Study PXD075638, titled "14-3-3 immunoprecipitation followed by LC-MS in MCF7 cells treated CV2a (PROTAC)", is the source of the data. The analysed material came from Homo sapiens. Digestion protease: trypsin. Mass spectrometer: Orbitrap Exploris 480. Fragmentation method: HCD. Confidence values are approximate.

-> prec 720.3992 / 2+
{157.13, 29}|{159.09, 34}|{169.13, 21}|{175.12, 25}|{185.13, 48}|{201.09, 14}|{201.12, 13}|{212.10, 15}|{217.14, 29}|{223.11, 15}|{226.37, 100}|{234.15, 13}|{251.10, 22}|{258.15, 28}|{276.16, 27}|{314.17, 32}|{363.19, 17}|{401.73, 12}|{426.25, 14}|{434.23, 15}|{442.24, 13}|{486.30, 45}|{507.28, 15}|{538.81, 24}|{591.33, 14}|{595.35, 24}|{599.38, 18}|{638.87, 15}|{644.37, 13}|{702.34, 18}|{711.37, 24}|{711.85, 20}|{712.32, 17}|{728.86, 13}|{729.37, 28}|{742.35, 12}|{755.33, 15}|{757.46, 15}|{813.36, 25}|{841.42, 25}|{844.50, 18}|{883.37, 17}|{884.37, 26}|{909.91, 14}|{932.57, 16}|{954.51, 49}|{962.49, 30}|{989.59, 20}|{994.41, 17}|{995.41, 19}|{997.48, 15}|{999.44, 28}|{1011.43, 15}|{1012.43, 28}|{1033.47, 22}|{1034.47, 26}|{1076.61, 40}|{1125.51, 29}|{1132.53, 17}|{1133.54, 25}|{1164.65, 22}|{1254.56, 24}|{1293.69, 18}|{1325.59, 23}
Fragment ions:
| m/z | ion |
|---|---|
| 276.16 | y2 +EK |
| 486.30 | y4 +PI |
| 599.38 | y5 +L |
| 932.57 | y8 +PHV |
| 989.59 | y9 +G |
| 1076.61 | y10 +S |
| 538.81 | y10 2+ |
| 595.35 | y11 2+ +I |
| 638.87 | y12 2+ +S |
| 251.10 | b2 +YS |
| 742.35 | b7 |
| 841.42 | b8 +V |
| 954.51 | b9 +L |
| 1164.65 | b11 +PI |
| 1293.69 | b12 +E |
| 258.15 | y2-H2O |
| 223.11 | a2 |
Suggested sequence: YSISGPHVLPIEK [almost certain, 99%]
Mods: none
Elemental formula: C67H106N16O19
Calculated mass: 1438.7820 Da
Precursor mass error: +1.3 ppm
Backbone bonds with an ion: 10 of 12
Protein's organism: Homo sapiens
Order not fixed by the main ion series: P6-H7, P10-I11